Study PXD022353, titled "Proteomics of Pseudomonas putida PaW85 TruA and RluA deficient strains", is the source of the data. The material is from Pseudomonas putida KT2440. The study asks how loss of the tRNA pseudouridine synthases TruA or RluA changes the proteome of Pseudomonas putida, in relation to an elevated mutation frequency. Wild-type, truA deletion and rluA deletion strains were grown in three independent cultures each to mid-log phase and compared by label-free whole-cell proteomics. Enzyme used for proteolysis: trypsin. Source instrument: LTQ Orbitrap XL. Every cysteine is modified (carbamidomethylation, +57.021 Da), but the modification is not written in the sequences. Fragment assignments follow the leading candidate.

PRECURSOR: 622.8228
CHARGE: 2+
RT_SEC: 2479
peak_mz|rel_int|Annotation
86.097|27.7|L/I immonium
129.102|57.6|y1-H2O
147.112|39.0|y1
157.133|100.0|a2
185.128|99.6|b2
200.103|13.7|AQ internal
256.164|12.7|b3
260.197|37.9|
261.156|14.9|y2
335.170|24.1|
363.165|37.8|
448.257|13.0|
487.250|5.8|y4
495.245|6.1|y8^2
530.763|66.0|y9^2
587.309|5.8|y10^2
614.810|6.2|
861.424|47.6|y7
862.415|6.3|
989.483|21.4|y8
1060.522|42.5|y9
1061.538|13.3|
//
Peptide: ALAQSMRPENK - 99%
Mods: none
Elemental formula: C51H89N17O17S
Calculated mass: 1243.6343 Da
Precursor error: -2.6 ppm
Cleavages seen: 7 of 10
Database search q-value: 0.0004
Organism: Pseudomonas putida
Neutral mass: 1243.631 Da
Order taken from the database: S5-R7, P8-E9